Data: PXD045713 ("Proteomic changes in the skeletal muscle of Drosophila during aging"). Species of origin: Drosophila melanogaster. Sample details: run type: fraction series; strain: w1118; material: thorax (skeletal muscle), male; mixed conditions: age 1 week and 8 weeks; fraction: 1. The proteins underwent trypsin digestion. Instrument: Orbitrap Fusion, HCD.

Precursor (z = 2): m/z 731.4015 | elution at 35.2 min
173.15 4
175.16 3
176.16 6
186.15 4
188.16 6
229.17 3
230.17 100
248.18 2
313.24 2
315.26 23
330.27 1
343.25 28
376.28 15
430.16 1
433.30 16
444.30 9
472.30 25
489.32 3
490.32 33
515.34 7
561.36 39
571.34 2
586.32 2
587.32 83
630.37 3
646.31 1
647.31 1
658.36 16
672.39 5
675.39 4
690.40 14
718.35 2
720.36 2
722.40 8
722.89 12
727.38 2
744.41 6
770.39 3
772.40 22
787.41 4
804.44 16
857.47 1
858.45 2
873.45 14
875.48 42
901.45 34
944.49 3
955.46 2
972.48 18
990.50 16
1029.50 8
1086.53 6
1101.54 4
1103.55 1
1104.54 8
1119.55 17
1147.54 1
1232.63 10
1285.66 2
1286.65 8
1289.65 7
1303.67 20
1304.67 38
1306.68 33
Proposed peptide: (+229.16)-LEDANEAGGK(+229.16) (confidence 0.99)
Theoretical neutral mass: 1460.7877 Da
Intensity explained: 77%
Bond coverage: 9 of 9
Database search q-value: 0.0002
Species: Drosophila melanogaster
Precursor neutral mass: 1460.788 Da
Order not shown by the fragments: none
Fragment matches: 230.17 = intact tag, 315.26 = a1, 343.25 = b1, 376.28 = y1, 430.16 = EDAN internal, 433.30 = y2, 444.30 = a2, 472.30 = b2, 490.32 = y3, 561.36 = y4, 587.32 = b3, 630.37 = a4, 658.36 = b4, 672.39 = y5-H2O, 690.40 = y5, 722.40 = precursor-H2O++, 722.89 = precursor-NH3++, 744.41 = a5, 772.40 = b5, 787.41 = y6-NH3, 804.44 = y6, 857.47 = y7-H2O, 858.45 = y7-NH3, 873.45 = a6, 875.48 = y7, 901.45 = b6, 944.49 = a7, 955.46 = b7-NH3, 972.48 = b7, 990.50 = y8, 1029.50 = b8, 1086.53 = b9, 1101.54 = y9-H2O, 1119.55 = y9